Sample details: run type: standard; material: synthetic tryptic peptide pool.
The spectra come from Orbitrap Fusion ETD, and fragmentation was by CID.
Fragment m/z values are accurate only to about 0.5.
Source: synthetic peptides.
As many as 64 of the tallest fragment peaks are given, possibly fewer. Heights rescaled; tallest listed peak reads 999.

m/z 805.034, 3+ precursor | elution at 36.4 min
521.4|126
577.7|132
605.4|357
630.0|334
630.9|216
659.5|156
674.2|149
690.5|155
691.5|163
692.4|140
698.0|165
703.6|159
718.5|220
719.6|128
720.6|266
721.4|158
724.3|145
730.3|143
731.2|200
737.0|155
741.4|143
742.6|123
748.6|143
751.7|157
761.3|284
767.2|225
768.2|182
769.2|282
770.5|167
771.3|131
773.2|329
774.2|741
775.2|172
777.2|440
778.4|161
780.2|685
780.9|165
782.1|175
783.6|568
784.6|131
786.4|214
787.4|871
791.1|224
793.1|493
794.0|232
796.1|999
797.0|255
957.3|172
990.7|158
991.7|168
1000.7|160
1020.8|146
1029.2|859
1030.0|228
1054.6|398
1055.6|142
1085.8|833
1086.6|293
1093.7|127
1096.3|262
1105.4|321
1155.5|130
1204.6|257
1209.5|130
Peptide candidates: {"DQLGSSFHSHLPELHM[Oxidation]FQTEG": "99%"}
Modified residues: oxidation on M16 | Elemental formula: C105H153N29O35S | Explained intensity: 26% | Backbone bonds with an ion: 10 of 20 | Neutral mass: 2412.080 Da | Specificity: one end was not made by the enzyme
Assigned peaks:
y18²⁺: 1029.2
y19²⁺: 1085.8
b20³⁺: 780.2
b18²⁺: 1054.6
b11²⁺: 605.4
b19²⁺: 1105.4
y10: 1204.6
y16²⁺: 957.3
y17²⁺: 1000.7
b17²⁺: 990.7
y11²⁺: 659.5
b11: 1209.5